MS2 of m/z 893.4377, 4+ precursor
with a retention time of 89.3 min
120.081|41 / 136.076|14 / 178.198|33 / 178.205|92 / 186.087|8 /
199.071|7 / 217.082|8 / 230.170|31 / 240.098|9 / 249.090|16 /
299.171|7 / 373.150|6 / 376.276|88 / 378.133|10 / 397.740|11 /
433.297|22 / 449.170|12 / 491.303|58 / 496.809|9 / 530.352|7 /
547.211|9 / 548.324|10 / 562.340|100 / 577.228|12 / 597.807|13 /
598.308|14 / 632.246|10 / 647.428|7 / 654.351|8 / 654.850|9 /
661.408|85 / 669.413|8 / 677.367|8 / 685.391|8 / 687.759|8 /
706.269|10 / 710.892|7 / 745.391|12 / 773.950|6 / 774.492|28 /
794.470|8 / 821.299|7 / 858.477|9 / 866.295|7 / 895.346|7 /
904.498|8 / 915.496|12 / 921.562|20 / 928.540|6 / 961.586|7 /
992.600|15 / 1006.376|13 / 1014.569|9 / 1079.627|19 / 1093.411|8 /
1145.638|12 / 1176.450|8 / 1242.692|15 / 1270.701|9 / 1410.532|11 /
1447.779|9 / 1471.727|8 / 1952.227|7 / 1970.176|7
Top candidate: M[Oxidation]TEAQEDGQSTSELIGQFGVGFYSAFLVADK[TMT6plex]
Posterior probability: 99%
Chemical formula: C155[13C]4H241N36[15N]O54S
Calculated monoisotopic mass: 3569.7075 Da
Mass error: +4.0 ppm
Intensity explained: 59%
Bond coverage: 18 of 30
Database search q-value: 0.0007
Protein: Endoplasmin (Hsp90b1, P08113)
Location: 178-208
Taxon: Mus musculus
Measured neutral mass: 3569.722 Da
Order not fixed by the main ion series: M1-T2, G8-Q9, T11-E13, L14-F22
Fragment matches: y3 = 562.340, y1 = 376.276, y4 = 661.408, y2 = 491.303, imm(F) = 120.081, tag ion = 230.170, y5 = 774.492, y6 = 921.562, y8 = 1079.627, b2 = 249.090, y7 = 992.600, y9 = 1242.692, imm(Y) = 136.076, b9 = 1006.376, b5 = 577.228, b4 = 449.170, b13 = 1410.532, b3 = 378.133, b6 = 706.269, internal GQ = 186.087, b11-H2O = 1176.450, internal SE = 217.082, b10 = 1093.411, b7 = 821.299, internal SE-H2O = 199.071, internal IGQ = 299.171

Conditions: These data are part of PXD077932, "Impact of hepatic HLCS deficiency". The sample originates from Mus musculus. Sample details: run type: fraction series; material: liver; genotype: Hlcs floxed; time: 24 h fasted; tmt mix: eGFP-injected control and iCre-injected Hlcs liver knockout; fraction: 7. Peptides were generated by digestion with trypsin. Fragmentation: HCD; instrument: Orbitrap Fusion Lumos.